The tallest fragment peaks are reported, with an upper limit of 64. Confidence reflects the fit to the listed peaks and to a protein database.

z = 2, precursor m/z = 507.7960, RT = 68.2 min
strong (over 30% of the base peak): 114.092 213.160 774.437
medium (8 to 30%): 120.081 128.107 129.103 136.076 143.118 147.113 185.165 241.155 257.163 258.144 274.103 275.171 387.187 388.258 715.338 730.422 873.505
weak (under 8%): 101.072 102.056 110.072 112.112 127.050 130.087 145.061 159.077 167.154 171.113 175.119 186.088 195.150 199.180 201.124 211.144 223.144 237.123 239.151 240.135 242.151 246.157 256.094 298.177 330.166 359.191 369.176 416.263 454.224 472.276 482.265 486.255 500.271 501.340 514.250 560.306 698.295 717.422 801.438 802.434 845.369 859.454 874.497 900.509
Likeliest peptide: [Acetyl]-VVGSELIQK
Confidence: very likely
Close rivals: none in contention
Modifications: acetylation on the N-terminus
Molecular formula: C45H79N11O15
Calculated mass: 1013.5757 Da
Intensity explained: 67%
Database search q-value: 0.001
From protein: 26S proteasome regulatory subunit 4 (PSMC1, P62191)
Residues: 250-258
Species: Homo sapiens
Precursor neutral mass: 1013.577 Da
Order taken from the database: S4-E5
Peak labels: immonium Q (101.072) | immonium E (102.056) | a1 (114.092) | int GS-H2O (127.050) | y1-H2O (129.103) | y1-NH3 (130.087) | int GS (145.061) | y1 (147.113) | a2 (213.160) | b2-H2O (223.144) | b2 (241.155) | int IQ (242.151) | int GSE-H2O (256.094) | y2-H2O (257.163) | y2-NH3 (258.144) | int GSE (274.103) | y2 (275.171) | b3 (298.177) | int SEL (330.166) | int GSEL (387.187) | y3 (388.258) | a5 (486.255) | y4 (501.340) | b5 (514.250) | y6 (717.422) | y7 (774.437) | y8 (873.505)

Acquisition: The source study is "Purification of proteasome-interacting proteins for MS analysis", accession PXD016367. The sample was obtained from Homo sapiens. The study screens for proteins that interact with the proteasome in human HCT116 cells. Cells with an endogenous PSMD6-EGFP-3xFLAG knock-in and untagged wild-type cells were formaldehyde cross-linked, and proteasome complexes were affinity-purified with anti-FLAG beads for LC-MS/MS, with wild type as the background control. Conditions of this sample: strain: HCT116; material: cells; genotype: PSMD6-EGFP-3xFLAG knock-in (homozygous); treatment: formaldehyde cross-linking 0.2%; extract: anti-FLAG pull-down, FLAG peptide elution. The digesting enzyme was trypsin. MS2 spectra: HCD, acquired on Q Exactive.